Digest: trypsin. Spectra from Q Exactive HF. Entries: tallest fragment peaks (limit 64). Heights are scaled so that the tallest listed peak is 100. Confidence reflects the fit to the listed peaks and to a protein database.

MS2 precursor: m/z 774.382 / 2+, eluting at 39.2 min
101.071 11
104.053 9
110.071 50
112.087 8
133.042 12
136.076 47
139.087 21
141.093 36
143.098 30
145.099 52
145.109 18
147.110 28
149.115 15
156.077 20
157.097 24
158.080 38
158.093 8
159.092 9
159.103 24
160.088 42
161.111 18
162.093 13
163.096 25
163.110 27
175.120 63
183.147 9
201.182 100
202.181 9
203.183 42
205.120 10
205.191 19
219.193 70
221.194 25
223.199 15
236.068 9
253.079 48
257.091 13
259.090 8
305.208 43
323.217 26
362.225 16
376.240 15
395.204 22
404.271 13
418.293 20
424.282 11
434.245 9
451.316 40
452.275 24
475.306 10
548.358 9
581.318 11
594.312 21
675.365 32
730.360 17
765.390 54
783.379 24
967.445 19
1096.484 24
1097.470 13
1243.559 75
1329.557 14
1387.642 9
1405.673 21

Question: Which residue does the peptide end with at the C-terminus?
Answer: Arginine [R].

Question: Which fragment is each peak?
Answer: immonium Q (101.07) | immonium R-NH3 (112.09) | immonium Y (136.08) | y1-NH3 (158.09) | y1 (175.12) | y3 (395.20) | a1 (424.28) | b1 (452.28) | b2 (581.32) | y6 (765.39) | b4 (783.38) | y8 (967.45) | y9 (1096.48)

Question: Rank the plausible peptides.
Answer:
* [+304.2054]-FESDIQEYGR - 0.99

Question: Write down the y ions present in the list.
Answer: y1, y3, y6, y8 and y9.